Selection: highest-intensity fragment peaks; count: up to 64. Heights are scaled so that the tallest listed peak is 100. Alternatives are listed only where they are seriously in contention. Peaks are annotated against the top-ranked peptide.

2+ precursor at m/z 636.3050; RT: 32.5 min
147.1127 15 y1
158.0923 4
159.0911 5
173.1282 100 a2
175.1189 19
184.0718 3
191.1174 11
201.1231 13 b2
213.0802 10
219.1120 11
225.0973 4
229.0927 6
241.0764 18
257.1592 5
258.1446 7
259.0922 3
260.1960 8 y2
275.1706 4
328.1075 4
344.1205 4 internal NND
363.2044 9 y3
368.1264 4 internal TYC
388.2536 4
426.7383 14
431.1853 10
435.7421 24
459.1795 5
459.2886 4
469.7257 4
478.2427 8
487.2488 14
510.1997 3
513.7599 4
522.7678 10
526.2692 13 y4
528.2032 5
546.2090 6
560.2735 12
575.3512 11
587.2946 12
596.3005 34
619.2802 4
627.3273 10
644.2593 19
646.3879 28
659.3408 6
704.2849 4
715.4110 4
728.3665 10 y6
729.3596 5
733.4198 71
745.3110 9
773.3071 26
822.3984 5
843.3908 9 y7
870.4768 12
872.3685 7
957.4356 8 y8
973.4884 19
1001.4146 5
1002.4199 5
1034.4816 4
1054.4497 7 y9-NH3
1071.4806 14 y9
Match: SINNDTTYCIK
Posterior probability: 90%
Other contenders: none
Mods: none | Elemental formula: C53H86N14O20S | Theoretical neutral mass: 1270.5864 Da | Error: +7.1 ppm | Explained intensity: 28% | Cleavages seen: 8 of 10 | From protein: Endoribonuclease LACTB2 (LACTB2, Q53H82) | Observed mass: 1270.595 Da

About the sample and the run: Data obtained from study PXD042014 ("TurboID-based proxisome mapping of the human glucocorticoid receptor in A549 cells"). Organism: Homo sapiens. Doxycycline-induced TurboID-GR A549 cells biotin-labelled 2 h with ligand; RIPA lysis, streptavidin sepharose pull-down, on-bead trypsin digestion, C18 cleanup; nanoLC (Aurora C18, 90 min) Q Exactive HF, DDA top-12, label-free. Sample details: strain: A549; material: cells; extract: streptavidin pull-down of biotinylated proteins. Digest: trypsin. Recorded with HCD fragmentation (instrument: Q Exactive HF).